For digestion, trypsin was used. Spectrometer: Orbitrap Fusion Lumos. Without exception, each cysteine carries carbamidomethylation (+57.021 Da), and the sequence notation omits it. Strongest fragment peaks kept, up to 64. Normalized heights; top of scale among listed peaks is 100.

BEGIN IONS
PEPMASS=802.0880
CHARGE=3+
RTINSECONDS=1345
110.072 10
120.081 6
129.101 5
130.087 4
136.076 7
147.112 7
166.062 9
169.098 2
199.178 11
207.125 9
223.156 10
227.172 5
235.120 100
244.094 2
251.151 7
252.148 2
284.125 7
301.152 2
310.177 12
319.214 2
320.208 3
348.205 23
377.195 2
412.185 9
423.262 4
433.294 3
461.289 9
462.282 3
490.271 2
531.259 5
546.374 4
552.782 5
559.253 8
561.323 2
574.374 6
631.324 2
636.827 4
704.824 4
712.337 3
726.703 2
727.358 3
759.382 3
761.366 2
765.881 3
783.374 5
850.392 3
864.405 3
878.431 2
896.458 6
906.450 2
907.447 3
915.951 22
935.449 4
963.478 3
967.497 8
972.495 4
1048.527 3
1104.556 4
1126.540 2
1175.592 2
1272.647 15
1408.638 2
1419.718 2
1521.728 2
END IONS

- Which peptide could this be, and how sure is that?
  LLPHIPADQFPAHALACELYK (near certain, 99%)

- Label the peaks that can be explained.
  147.112 -> y1; 310.177 -> y2; 423.262 -> y3; 712.337 -> y5; 783.374 -> y6; 896.458 -> y7; 967.497 -> y8; 1104.556 -> y9; 552.782 -> y9^2; 1175.592 -> y10; 1272.647 -> y11; 636.827 -> y11^2; 1419.718 -> y12; 915.951 -> y16^2; 972.495 -> y17^2; 726.703 -> y19^3; 461.289 -> b4; 574.374 -> b5; 129.101 -> y1-H2O; 130.087 -> y1-NH3; 765.881 -> y13-NH3^2; 433.294 -> a4; 169.098 -> internal-PA; 207.125 -> internal-PH-CO; 223.156 -> internal-HI-CO; 235.120 -> internal-PH; 244.094 -> internal-DQ; 251.151 -> internal-HI; 284.125 -> internal-PAD; 348.205 -> internal-LPH; 377.195 -> internal-PAHA; 412.185 -> internal-PADQ; 559.253 -> internal-PADQF; 631.324 -> internal-PHIPAD; 110.072 -> imm H; 120.081 -> imm F; 136.076 -> imm Y